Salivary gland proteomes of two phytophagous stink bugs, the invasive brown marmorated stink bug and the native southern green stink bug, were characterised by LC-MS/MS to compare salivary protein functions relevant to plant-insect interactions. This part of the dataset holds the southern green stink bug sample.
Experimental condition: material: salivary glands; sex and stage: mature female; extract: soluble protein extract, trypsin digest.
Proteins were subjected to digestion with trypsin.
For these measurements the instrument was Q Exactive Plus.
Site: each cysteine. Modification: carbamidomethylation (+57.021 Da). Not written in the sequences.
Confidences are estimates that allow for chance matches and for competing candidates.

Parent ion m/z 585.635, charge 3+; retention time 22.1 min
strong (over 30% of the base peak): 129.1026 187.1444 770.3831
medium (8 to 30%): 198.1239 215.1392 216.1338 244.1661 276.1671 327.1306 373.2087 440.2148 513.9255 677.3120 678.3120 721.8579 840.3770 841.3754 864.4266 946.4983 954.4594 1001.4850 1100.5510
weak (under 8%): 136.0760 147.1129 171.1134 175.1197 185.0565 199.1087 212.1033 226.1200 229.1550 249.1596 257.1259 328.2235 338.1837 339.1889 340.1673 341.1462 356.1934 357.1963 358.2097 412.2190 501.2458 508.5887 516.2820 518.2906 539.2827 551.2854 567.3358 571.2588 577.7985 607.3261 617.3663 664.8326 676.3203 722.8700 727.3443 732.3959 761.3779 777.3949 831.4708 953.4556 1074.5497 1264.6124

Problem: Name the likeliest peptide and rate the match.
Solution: SKPNDIVHSCVLETR [99%]

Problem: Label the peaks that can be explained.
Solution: 175.12 -> y1, 276.17 -> y2, 518.29 -> y4, 617.37 -> y5, 777.39 -> y6, 864.43 -> y7, 1001.49 -> y8, 501.25 -> y8 2+, 1100.55 -> y9, 607.33 -> y10 2+, 664.83 -> y11 2+, 721.86 -> y12 2+, 770.38 -> y13 2+, 513.93 -> y13 3+, 216.13 -> b2, 761.38 -> y13-H2O 2+, 198.12 -> b2-H2O, 199.11 -> b2-NH3, 327.13 -> int(PND), 440.21 -> int(PNDI), 539.28 -> int(PNDIV)